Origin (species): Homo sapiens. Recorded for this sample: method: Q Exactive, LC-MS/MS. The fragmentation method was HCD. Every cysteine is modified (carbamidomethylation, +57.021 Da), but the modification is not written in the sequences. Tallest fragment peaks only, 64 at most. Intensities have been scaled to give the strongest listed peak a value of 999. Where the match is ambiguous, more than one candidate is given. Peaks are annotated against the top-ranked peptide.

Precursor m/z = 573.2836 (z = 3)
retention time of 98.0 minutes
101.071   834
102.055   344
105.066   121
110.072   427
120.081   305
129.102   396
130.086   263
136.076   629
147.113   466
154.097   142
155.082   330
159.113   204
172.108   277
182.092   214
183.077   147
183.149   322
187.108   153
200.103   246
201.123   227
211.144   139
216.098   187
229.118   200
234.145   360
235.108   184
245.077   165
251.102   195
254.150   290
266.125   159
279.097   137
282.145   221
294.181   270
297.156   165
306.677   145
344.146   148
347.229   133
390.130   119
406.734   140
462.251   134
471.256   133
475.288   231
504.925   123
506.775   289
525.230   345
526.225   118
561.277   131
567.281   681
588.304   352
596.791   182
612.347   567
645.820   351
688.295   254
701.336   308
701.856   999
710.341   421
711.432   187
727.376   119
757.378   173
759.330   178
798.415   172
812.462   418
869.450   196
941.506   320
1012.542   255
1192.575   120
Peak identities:
  147.113 y(1)
  234.145 y(2)
  347.229 y(3)
  475.288 y(4)
  612.347 y(5)
  306.677 y(5)++
  812.462 y(7)
  406.734 y(7)++
  941.506 y(8)
  471.256 y(8)++
  1012.542 y(9)
  506.775 y(9)++
  588.304 y(10)++
  645.820 y(11)++
  710.341 y(12)++
  200.103 b(2)
  129.102 y(1)-H2O
  130.086 y(1)-NH3
  462.251 y(8)-H2O++
  701.336 y(12)-H2O++
  182.092 b(2)-H2O
  183.077 b(2)-NH3
  282.145 b(3)-NH3
  525.230 b(5)-H2O
  688.295 b(6)-H2O
  759.330 b(7)-H2O
  101.071 a(1)
  172.108 a(2)
  567.281 precursor-H2O+++
  201.123 int(TV)
  229.118 int(VE)
  235.108 int(YA)
  245.077 int(ED)
  251.102 int(DY-CO)
  266.125 int(HQ)
  279.097 int(DY)
  344.146 int(VED)
  102.055 imm(E)
  110.072 imm(H)
  136.076 imm(Y)
Top hit: QAVEDYAETVHQLSK 99%
Elemental formula: C74H116N20O27
Calculated mass: 1716.8319 Da
Precursor error: -1.7 ppm
Matched intensity: 69%
Cleavages seen: 12 of 14
From protein: Spectrin beta chain, non-erythrocytic 1 (SPTBN1, Q01082)
Location: 1639-1653
Species: Homo sapiens
Precursor neutral mass: 1716.829 Da
Stretches of unproven order: Q1-A2, T9-V10